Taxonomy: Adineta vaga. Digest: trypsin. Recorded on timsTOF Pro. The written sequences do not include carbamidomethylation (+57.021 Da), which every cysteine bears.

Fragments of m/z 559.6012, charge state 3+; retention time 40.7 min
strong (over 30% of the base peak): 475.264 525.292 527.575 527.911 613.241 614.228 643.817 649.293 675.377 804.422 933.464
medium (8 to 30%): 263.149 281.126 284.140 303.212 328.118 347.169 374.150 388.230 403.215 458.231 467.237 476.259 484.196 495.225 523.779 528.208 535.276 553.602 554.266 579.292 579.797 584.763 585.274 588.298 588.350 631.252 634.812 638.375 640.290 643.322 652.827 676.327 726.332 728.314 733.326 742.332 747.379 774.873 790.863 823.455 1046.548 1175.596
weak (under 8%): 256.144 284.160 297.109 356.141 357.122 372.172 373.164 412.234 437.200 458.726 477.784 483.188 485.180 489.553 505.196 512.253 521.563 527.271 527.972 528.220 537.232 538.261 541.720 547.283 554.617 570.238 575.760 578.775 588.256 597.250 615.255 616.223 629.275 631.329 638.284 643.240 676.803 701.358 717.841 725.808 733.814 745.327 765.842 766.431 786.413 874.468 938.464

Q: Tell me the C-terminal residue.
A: That is lysine (K).

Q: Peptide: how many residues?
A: 15 residues in total.

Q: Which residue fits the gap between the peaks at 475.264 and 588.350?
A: A difference of 113.086 is observed; it matches leucine or isoleucine (L/I), residue mass 113.084.

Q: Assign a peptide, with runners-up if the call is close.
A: QGGMQELEESLGDRK
Posterior probability: 0.99

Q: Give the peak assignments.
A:
y2 303.212
b4-H2O 356.141
b4-NH3 357.122
b4 374.150
y4-NH3 458.231
y8-NH3++ 458.726
y8++ 467.237
y4 475.264
b5-H2O 484.196
b5-NH3 485.180
y9++ 523.779
precursor-H2O+++ 553.602
y10-H2O++ 579.292
y10-NH3++ 579.797
y10++ 588.298
y5 588.350
b6-H2O 613.241
b6-NH3 614.228
b6 631.252
y11-H2O++ 643.322
y11-NH3++ 643.817
y6 675.377
y12++ 717.841
b7-H2O 726.332
b14++ 765.842
y14++ 774.873
y7-H2O 786.413
y7 804.422
y8 933.464
y9 1046.548
y10 1175.596

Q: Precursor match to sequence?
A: From the calculated m/z, 559.6018, an error of -1.1 ppm follows.

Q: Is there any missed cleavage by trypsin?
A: Count: 1. Location: after R14.